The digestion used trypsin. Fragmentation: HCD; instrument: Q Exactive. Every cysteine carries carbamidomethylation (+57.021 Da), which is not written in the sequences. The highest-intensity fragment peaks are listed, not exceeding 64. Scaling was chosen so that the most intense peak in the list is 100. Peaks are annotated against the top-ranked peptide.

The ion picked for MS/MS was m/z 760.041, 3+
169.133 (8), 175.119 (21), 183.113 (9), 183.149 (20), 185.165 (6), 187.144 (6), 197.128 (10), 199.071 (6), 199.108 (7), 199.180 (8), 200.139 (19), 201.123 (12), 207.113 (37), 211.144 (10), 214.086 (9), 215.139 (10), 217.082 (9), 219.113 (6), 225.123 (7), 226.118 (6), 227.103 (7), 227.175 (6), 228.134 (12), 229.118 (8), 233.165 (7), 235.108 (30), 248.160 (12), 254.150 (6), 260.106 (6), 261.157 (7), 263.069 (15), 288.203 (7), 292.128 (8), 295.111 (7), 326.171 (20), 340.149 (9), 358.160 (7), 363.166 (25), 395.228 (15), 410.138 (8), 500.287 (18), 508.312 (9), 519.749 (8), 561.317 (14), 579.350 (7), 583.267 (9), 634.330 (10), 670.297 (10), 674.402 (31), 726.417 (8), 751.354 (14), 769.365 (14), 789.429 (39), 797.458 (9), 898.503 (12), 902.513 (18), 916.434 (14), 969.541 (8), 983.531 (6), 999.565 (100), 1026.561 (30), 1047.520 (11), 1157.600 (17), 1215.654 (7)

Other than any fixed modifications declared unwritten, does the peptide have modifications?
Yes. Modification(s): oxidation on M3 and oxidation on M9.

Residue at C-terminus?
It is arginine (R).

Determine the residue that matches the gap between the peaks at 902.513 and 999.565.
The match is proline (P): gap 97.052, residue mass 97.053.

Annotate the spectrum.
175.119 y1 +R | 288.203 y2 +L | 561.317 y4 +CL | 674.402 y5 +I | 789.429 y6 +D | 902.513 y7 +L | 999.565 y8 +P | 500.287 y8^2+ | 228.134 b2 +NL | 583.267 b5 +M(ox)HA | 670.297 b6 +S | 769.365 b7 +V | 916.434 b8 +F | 751.354 b7-H2O | 200.139 a2 | 326.171 int(PLD) | 410.138 int(FM(ox)D)

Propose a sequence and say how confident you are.
NLM(ox)HASVFM(ox)DTPLDICLLR 99%

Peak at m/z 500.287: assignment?
The signal at m/z 500.287 corresponds to y8^2+, namely the last 8 residues (PLDICLLR), charge 2+.

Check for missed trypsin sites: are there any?
There are none.